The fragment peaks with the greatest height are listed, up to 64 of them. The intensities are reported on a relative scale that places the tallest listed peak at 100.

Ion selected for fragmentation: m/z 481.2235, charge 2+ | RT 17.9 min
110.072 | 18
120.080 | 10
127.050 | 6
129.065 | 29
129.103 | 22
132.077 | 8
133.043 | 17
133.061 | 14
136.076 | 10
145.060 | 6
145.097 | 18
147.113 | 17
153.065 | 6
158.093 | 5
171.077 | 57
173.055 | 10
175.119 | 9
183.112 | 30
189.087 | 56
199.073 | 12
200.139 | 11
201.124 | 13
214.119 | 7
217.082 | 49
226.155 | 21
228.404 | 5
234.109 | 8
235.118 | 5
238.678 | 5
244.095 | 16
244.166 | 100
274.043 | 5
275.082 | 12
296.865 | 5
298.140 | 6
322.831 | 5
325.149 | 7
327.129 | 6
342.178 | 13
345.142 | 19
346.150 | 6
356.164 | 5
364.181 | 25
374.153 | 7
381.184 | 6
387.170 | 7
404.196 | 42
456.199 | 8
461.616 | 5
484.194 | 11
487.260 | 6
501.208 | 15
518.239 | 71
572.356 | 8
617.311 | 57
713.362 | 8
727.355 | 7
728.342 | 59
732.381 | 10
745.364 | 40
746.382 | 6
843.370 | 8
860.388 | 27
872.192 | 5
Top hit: TDQVNC(cam)PK
Conf.: firm, 99%
Calculated monoisotopic mass: 960.4335 Da
Error: -1.1 ppm
Bonds covered: 7 of 7
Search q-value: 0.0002
Protein match: Apolipoprotein D (APOD, P05090)
Taxon: Homo sapiens
Cleavage: one end was not made by the enzyme
Identified fragments:
110.072 | 18 = ?
120.080 | 10 = ?
127.050 | 6 = ?
129.065 | 29 = ?
129.103 | 22 = y1-H2O
132.077 | 8 = ?
133.043 | 17 = C(cam) immonium
133.061 | 14 = ?
136.076 | 10 = ?
145.060 | 6 = ?
145.097 | 18 = ?
147.113 | 17 = y1
153.065 | 6 = ?
158.093 | 5 = ?
171.077 | 57 = ?
173.055 | 10 = ?
175.119 | 9 = ?
183.112 | 30 = ?
189.087 | 56 = a2
199.073 | 12 = b2-H2O
200.139 | 11 = ?
201.124 | 13 = ?
214.119 | 7 = VN internal
217.082 | 49 = b2
226.155 | 21 = y2-H2O
228.404 | 5 = ?
234.109 | 8 = ?
235.118 | 5 = ?
238.678 | 5 = ?
244.095 | 16 = DQ internal
244.166 | 100 = y2
274.043 | 5 = ?
275.082 | 12 = NC(cam) internal
296.865 | 5 = ?
298.140 | 6 = ?
322.831 | 5 = ?
325.149 | 7 = ?
327.129 | 6 = b3-H2O
342.178 | 13 = QVN internal
345.142 | 19 = b3
346.150 | 6 = ?
356.164 | 5 = ?
364.181 | 25 = ?
374.153 | 7 = ?
381.184 | 6 = ?
387.170 | 7 = y3-NH3
404.196 | 42 = y3
456.199 | 8 = ?
461.616 | 5 = ?
484.194 | 11 = ?
487.260 | 6 = ?
501.208 | 15 = y4-NH3
518.239 | 71 = y4
572.356 | 8 = ?
617.311 | 57 = y5
713.362 | 8 = ?
727.355 | 7 = ?
728.342 | 59 = y6-NH3
732.381 | 10 = ?
745.364 | 40 = y6
746.382 | 6 = ?
843.370 | 8 = y7-NH3
860.388 | 27 = y7
872.192 | 5 = ?

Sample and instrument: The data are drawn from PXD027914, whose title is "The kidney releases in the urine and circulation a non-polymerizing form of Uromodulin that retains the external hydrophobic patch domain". Sampled organism(s): Homo sapiens. Experimental condition: material: urine; method: Orbitrap Exploris 480, FAIMS 3 compensation voltages, 180 min gradient. The protein sample was treated with trypsin for digestion. Fragmentation method: HCD.